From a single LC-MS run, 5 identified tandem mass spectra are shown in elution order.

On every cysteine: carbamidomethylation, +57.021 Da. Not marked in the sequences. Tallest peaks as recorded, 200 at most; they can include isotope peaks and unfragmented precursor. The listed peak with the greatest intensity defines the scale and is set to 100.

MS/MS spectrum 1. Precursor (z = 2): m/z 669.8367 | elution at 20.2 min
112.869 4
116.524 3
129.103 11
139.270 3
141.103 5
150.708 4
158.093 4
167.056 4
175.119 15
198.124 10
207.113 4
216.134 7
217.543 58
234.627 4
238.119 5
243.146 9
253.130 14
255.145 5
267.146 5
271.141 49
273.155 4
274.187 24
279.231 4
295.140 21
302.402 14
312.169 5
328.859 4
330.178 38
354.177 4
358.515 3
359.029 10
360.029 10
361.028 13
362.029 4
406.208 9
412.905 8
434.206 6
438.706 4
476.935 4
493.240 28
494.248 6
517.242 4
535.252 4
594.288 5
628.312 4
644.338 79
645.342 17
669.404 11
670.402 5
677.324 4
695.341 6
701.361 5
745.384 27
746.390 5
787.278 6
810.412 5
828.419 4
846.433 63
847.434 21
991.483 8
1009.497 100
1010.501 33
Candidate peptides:
* SK[GG]YTTPSGEVR, near certain
Precursor mass error: +1.0 ppm | Bonds covered: 6 of 10
What each peak is: [(158.09, "y1-NH3"), (175.12, "y1"), (274.19, "y2"), (312.17, "b2-H2O"), (330.18, "b2"), (406.21, "K[GG]Y internal"), (493.24, "b3"), (494.25, "b3 13C"), (594.29, "b4"), (644.34, "y6"), (645.34, "y6 13C"), (677.32, "b5-H2O"), (695.34, "b5"), (745.38, "y7"), (746.39, "y7 13C"), (828.42, "y8-H2O"), (846.43, "y8"), (847.43, "y8 13C"), (991.48, "y9-H2O"), (1009.50, "y9"), (1010.50, "y9 13C")]

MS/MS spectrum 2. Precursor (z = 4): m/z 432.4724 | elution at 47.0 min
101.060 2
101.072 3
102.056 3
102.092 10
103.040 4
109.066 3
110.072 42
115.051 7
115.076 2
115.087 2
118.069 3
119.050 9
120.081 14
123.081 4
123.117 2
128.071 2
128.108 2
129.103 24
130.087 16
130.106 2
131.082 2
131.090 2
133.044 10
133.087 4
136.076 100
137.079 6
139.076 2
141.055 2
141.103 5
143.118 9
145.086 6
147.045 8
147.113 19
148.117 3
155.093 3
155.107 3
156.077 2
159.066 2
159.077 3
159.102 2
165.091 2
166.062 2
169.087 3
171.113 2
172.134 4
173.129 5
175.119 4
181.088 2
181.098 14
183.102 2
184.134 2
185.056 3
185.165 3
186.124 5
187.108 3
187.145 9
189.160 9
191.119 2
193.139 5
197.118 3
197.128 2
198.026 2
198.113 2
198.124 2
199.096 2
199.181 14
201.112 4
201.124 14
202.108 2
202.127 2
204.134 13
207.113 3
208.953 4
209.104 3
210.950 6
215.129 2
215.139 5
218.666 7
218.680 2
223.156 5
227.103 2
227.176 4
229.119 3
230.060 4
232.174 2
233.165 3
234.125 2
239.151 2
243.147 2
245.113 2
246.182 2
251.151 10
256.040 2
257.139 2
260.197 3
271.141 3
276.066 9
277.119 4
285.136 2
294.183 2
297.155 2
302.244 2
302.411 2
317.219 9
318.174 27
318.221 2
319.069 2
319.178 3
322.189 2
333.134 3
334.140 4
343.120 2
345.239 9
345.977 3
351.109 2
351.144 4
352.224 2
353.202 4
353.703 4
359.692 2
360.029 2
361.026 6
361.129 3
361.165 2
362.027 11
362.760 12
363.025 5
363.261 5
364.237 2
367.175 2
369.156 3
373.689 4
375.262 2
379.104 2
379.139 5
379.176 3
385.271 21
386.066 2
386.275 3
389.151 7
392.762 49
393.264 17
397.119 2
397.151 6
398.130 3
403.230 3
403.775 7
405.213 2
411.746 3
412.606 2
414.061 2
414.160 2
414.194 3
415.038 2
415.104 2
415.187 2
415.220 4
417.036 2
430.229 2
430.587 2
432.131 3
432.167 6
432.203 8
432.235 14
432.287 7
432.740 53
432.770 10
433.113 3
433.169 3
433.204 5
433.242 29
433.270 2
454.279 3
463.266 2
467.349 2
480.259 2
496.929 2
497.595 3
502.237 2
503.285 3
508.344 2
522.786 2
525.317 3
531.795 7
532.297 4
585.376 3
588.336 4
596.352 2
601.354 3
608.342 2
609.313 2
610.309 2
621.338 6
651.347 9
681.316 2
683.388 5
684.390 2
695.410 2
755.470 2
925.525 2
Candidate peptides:
* YCDLLHK[GG]SAAHLGK, near certain
Precursor mass error: -0.9 ppm | Bonds covered: 10 of 13 | Protein match: Transmembrane protein 39A (TMEM39A, Q9NV64)
What each peak is: [(110.07, "H immonium"), (129.10, "y1-H2O"), (130.09, "y1-NH3"), (130.11, "y1-H2O 13C"), (131.09, "y1-NH3 13C"), (133.04, "C(cam) immonium"), (136.08, "Y immonium"), (137.08, "Y immonium 13C"), (147.11, "y1"), (148.12, "y1 13C"), (186.12, "y2-H2O"), (187.11, "y2-NH3"), (204.13, "y2"), (317.22, "y3"), (318.22, "y3 13C"), (322.19, "AHL internal"), (364.24, "LLH internal"), (367.18, "SAAH internal"), (389.15, "CDL internal"), (454.28, "y4"), (463.27, "y8++"), (502.24, "CDLL internal"), (522.79, "y9-H2O++"), (525.32, "y5"), (531.80, "y9++"), (532.30, "y9++ 13C"), (588.34, "y10++"), (596.35, "y6"), (683.39, "y7"), (684.39, "y7 13C"), (925.53, "y8")]

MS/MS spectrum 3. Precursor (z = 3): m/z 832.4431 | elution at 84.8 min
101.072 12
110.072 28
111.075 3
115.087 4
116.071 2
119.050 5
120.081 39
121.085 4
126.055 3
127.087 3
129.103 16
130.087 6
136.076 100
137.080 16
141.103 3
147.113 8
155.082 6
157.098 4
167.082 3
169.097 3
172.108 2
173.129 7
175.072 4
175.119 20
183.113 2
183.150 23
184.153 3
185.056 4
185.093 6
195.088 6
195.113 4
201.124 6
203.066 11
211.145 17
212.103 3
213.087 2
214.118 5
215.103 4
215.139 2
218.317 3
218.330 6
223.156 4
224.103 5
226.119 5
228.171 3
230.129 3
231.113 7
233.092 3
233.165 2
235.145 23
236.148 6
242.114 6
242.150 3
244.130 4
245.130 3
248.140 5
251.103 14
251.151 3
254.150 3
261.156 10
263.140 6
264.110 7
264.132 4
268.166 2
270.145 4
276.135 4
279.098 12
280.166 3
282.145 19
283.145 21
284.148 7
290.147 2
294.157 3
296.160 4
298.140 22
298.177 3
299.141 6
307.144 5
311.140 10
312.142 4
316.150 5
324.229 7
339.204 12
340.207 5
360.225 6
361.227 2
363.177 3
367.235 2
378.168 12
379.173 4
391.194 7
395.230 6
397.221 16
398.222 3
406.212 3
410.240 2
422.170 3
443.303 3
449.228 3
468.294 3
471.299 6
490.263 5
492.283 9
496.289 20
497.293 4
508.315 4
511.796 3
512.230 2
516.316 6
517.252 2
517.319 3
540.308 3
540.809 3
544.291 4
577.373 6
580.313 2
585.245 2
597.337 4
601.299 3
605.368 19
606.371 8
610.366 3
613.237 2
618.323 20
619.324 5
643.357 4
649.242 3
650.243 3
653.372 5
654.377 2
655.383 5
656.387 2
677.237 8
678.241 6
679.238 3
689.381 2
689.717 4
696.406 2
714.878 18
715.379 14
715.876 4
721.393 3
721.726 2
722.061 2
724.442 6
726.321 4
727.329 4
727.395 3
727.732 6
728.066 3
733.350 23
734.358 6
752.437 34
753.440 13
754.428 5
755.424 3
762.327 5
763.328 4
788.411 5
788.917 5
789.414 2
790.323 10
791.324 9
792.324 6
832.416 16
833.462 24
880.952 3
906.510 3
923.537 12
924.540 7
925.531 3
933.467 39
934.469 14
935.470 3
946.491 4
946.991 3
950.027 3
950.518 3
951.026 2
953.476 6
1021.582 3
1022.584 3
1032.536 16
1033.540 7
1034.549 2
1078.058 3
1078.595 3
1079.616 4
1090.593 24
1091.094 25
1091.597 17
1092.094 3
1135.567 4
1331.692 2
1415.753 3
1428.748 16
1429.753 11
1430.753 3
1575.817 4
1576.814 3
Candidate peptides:
* DSLPPSPLLFPGK[GG]VTVDQVTDR, near certain
Precursor mass error: +0.3 ppm | Bonds covered: 14 of 21 | Protein match: NHL repeat-containing protein 2 (NHLRC2, Q8NBF2)
What each peak is: [(101.07, "Q immonium"), (120.08, "F immonium"), (121.09, "F immonium 13C"), (175.07, "a2"), (175.12, "y1"), (185.06, "b2-H2O"), (203.07, "b2"), (264.13, "PPS-H2O internal"), (280.17, "SLP-H2O internal"), (282.15, "PPS internal"), (290.15, "y2"), (298.14, "b3-H2O"), (298.18, "SLP internal"), (299.14, "b3-H2O 13C"), (316.15, "b3"), (324.23, "PLL internal"), (391.19, "y3"), (395.23, "SLPP internal"), (397.22, "PGK[GG] internal"), (398.22, "PGK[GG] internal 13C"), (471.30, "PLLF internal"), (490.26, "y4"), (492.28, "PPSPL internal"), (496.29, "PGK[GG]V internal"), (497.29, "PGK[GG]V internal 13C"), (508.32, "PSPLL internal"), (544.29, "FPGK[GG] internal"), (597.34, "PGK[GG]VT internal"), (601.30, "y5-NH3"), (605.37, "PPSPLL internal"), (606.37, "PPSPLL internal 13C"), (618.32, "y5"), (619.32, "y5 13C"), (655.38, "PSPLLF internal"), (656.39, "PSPLLF internal 13C"), (696.41, "PGK[GG]VTV internal"), (714.88, "y12++"), (715.38, "y12++ 13C"), (715.88, "y12++ 13C2"), (727.40, "y19+++"), (727.73, "y19+++ 13C"), (728.07, "y19+++ 13C2"), (733.35, "y6"), (734.36, "y6 13C"), (788.41, "y13++"), (788.92, "y13++ 13C"), (789.41, "y13++ 13C2"), (933.47, "y8"), (934.47, "y8 13C"), (935.47, "y8 13C2"), (950.03, "y16++"), (1032.54, "y9"), (1033.54, "y9 13C"), (1034.55, "y9 13C2"), (1090.59, "y19++"), (1091.09, "y19++ 13C"), (1091.60, "y19++ 13C2"), (1092.09, "y19++ 13C3"), (1331.69, "y11"), (1428.75, "y12"), (1429.75, "y12 13C"), (1430.75, "y12 13C2"), (1575.82, "y13"), (1576.81, "y13 13C")]

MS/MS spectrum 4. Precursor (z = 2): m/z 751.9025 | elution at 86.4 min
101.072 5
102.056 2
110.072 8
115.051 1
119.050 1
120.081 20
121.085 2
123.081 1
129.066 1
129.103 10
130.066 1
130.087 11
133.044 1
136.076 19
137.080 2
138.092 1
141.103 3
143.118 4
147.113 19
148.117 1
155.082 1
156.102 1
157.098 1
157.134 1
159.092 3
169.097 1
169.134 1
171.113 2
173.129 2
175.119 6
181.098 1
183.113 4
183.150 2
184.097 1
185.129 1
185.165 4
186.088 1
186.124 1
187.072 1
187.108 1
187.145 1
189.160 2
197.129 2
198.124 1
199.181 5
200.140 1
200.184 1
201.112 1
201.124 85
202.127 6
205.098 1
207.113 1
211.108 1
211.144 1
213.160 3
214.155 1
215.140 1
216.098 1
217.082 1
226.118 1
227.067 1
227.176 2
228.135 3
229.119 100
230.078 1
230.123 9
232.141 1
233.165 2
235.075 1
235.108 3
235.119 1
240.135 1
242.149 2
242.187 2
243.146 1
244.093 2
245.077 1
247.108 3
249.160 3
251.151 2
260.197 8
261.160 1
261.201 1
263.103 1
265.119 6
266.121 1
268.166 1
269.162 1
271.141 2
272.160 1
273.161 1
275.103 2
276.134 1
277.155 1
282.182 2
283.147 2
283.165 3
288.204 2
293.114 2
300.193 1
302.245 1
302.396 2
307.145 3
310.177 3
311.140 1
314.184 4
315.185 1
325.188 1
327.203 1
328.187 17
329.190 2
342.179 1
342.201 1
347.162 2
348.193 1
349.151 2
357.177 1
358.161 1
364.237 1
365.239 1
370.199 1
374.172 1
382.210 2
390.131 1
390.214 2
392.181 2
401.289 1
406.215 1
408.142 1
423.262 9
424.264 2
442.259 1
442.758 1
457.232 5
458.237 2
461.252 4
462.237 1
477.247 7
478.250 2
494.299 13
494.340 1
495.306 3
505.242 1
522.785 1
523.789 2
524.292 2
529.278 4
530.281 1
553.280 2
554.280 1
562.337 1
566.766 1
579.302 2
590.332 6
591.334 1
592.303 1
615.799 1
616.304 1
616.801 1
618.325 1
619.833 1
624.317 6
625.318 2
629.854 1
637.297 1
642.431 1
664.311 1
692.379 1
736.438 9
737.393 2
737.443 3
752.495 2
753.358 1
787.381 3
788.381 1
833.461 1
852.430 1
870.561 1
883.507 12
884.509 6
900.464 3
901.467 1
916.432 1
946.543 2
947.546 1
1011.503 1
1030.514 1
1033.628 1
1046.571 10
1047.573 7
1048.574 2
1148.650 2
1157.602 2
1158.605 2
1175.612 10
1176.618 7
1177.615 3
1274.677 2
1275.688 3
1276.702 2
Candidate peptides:
* DLVEYFK[GG]AYIK, near certain
Precursor mass error: +5.8 ppm | Bonds covered: 9 of 10 | Protein match: Atlastin-2 (ATL2, Q8NHH9)
What each peak is: [(102.06, "E immonium"), (120.08, "F immonium"), (121.09, "F immonium 13C"), (129.10, "y1-H2O"), (130.09, "y1-NH3"), (136.08, "Y immonium"), (137.08, "Y immonium 13C"), (147.11, "y1"), (148.12, "y1 13C"), (185.17, "LV-CO internal"), (201.12, "a2"), (202.13, "a2 13C"), (207.11, "AY-CO internal"), (211.11, "b2-H2O"), (213.16, "LV internal"), (229.12, "b2"), (230.12, "b2 13C"), (235.11, "AY internal"), (242.19, "y2-H2O"), (249.16, "YI-CO internal"), (260.20, "y2"), (261.20, "y2 13C"), (265.12, "EY-CO internal"), (266.12, "EY-CO internal 13C"), (275.10, "EY-H2O internal"), (277.16, "YI internal"), (283.15, "YF-CO internal"), (293.11, "EY internal"), (300.19, "a3"), (310.18, "b3-H2O"), (311.14, "YF internal"), (314.18, "K[GG]A internal"), (315.19, "K[GG]A internal 13C"), (328.19, "b3"), (329.19, "b3 13C"), (342.20, "LVE internal"), (348.19, "AYI internal"), (374.17, "VEY-H2O internal"), (390.21, "FK[GG] internal"), (392.18, "VEY internal"), (423.26, "y3"), (424.26, "y3 13C"), (442.26, "y6++"), (442.76, "y6++ 13C"), (457.23, "b4"), (458.24, "b4 13C"), (461.25, "FK[GG]A internal"), (477.25, "K[GG]AY internal"), (478.25, "K[GG]AY internal 13C"), (494.30, "y4"), (495.31, "y4 13C"), (523.79, "y7++"), (524.29, "y7++ 13C"), (553.28, "YFK[GG] internal"), (554.28, "YFK[GG] internal 13C"), (579.30, "y8-H2O++"), (590.33, "K[GG]AYI internal"), (591.33, "K[GG]AYI internal 13C"), (624.32, "YFK[GG]A internal"), (625.32, "YFK[GG]A internal 13C"), (736.44, "y5"), (737.44, "y5 13C"), (883.51, "y6"), (884.51, "y6 13C"), (1046.57, "y7"), (1047.57, "y7 13C"), (1048.57, "y7 13C2"), (1157.60, "y8-H2O"), (1158.61, "y8-H2O 13C"), (1175.61, "y8"), (1176.62, "y8 13C"), (1177.62, "y8 13C2"), (1274.68, "y9"), (1275.69, "y9 13C"), (1276.70, "y9 13C2")]

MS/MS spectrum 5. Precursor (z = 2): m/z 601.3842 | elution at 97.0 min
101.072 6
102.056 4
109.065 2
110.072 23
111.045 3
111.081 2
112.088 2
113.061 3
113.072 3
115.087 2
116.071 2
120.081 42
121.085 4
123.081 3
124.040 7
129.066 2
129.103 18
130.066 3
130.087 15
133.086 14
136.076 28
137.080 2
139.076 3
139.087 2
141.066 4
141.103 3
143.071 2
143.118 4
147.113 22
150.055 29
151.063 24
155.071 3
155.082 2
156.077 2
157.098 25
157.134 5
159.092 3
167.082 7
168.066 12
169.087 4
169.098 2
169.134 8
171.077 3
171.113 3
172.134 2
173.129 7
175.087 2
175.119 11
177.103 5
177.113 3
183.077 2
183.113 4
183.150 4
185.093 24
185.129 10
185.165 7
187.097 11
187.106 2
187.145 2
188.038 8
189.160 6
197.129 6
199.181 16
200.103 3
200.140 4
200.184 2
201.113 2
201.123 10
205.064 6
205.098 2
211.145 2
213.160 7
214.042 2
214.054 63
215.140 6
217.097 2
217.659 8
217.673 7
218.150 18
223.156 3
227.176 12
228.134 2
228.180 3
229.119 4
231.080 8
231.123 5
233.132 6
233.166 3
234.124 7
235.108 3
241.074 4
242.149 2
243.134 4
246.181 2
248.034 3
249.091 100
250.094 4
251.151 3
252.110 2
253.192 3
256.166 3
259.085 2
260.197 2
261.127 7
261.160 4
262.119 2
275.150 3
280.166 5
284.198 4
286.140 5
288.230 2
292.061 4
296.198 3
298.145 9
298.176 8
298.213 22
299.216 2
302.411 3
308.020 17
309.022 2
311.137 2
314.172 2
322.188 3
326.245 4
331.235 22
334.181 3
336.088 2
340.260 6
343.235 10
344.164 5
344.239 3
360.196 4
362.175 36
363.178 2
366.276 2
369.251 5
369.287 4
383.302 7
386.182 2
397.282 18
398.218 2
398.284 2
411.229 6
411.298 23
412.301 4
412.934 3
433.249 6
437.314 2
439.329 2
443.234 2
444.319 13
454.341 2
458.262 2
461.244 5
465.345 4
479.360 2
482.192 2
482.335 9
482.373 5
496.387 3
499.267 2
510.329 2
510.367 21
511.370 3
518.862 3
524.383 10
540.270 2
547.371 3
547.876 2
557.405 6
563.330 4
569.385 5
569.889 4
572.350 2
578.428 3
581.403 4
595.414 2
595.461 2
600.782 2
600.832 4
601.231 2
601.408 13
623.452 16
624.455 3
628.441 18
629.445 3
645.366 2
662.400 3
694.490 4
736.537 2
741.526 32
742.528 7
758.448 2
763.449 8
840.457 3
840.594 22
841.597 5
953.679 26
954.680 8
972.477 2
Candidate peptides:
* TM[Oxidation]LVLALLLAK, near certain
Precursor mass error: +1.9 ppm | Bonds covered: 9 of 10 | Protein match: BH3-interacting domain death agonist (BID, P55957)
What each peak is: [(129.10, "y1-H2O"), (130.09, "y1-NH3"), (147.11, "y1"), (185.09, "b2-CH4SO"), (200.14, "y2-H2O"), (201.12, "y2-NH3"), (218.15, "y2"), (231.08, "b2-H2O"), (249.09, "b2"), (250.09, "b2 13C"), (284.20, "VLA internal"), (298.18, "b3-CH4SO"), (298.21, "LAL internal"), (299.22, "LAL internal 13C"), (326.25, "LVL internal"), (331.24, "y3"), (334.18, "a3"), (340.26, "LLL internal"), (344.16, "b3-H2O"), (360.20, "M[Oxidation]LV internal"), (362.18, "b3"), (363.18, "b3 13C"), (397.28, "LVLA internal"), (398.28, "LVLA internal 13C"), (411.30, "LALL internal"), (412.30, "LALL internal 13C"), (433.25, "a4"), (443.23, "b4-H2O"), (444.32, "y4"), (461.24, "b4"), (510.33, "b5-CH4SO"), (557.41, "y5"), (569.39, "parent-CH4SO++"), (569.89, "parent-CH4SO++ 13C"), (628.44, "y6"), (629.45, "y6 13C"), (645.37, "b6"), (741.53, "y7"), (742.53, "y7 13C"), (758.45, "b7"), (840.59, "y8"), (841.60, "y8 13C"), (953.68, "y9"), (954.68, "y9 13C")]

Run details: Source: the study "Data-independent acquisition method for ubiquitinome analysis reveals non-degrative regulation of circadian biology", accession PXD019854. Biological source: Homo sapiens. Conditions of this sample: strain: U2OS; material: cells; treatment: MG132 (proteasome inhibitor); dose: 10 µM; time: 4 h; medium: DMEM with 10% fetal bovine serum; extract: diGly (K-ε-GG) antibody enrichment; fraction: pool P1. The proteins underwent trypsin digestion. Fragment spectra were generated by HCD and measured on Q Exactive.